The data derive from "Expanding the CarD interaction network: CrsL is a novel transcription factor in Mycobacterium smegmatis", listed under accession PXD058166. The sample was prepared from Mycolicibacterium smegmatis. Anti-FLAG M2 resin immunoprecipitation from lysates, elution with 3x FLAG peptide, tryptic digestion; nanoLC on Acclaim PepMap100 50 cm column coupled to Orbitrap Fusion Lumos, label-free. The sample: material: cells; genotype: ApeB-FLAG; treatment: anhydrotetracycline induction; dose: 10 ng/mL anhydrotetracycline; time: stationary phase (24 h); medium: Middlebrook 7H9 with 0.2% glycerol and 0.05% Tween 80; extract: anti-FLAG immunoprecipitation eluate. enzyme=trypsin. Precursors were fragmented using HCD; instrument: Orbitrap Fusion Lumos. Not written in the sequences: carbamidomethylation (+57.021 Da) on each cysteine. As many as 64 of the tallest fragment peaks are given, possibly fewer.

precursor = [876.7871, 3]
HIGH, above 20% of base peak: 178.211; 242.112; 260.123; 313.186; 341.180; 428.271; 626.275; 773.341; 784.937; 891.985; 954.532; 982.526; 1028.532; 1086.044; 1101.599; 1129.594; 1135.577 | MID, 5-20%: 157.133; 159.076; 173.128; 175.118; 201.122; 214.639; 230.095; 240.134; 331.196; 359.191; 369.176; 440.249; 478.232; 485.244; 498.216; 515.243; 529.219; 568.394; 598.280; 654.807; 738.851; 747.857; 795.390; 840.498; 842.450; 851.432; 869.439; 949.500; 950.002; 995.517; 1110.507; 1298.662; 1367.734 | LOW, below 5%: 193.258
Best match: TGTVVDGTDVDAITTAVGDLLADPRR
Confidence: probable
PTMs: none | Formula: C110H186N32O42 | Calculated monoisotopic mass: 2627.3402 Da | Explained intensity: 48% | Backbone bonds with an ion: 12 of 25 | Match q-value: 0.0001 | From protein: GDP-mannose-dependent alpha-(1-6)-phosphatidylinositol monomannoside mannosyltransferase (pimB, A0R043) | Position in protein: 319-344 | Organism: Mycolicibacterium smegmatis | Order not fixed by the main ion series: T1-G2, G7-T8, A12-D19, L20-D23, P24-R25
Peak labels:
b2	159.076
TV-CO internal	173.128
y1	175.118
TV internal	201.122
y3++	214.639
b3-H2O	242.112
b3	260.123
a4	331.196
b4-H2O	341.180
b4	359.191
y3	428.271
b5-H2O	440.249
y15++	784.937
y7	840.498
y16++	842.450
y17++	891.985
y18++	949.500
y18++ M+1	950.002
y9-NH3	995.517
y20++	1028.532
y21++	1086.044
y22++	1135.577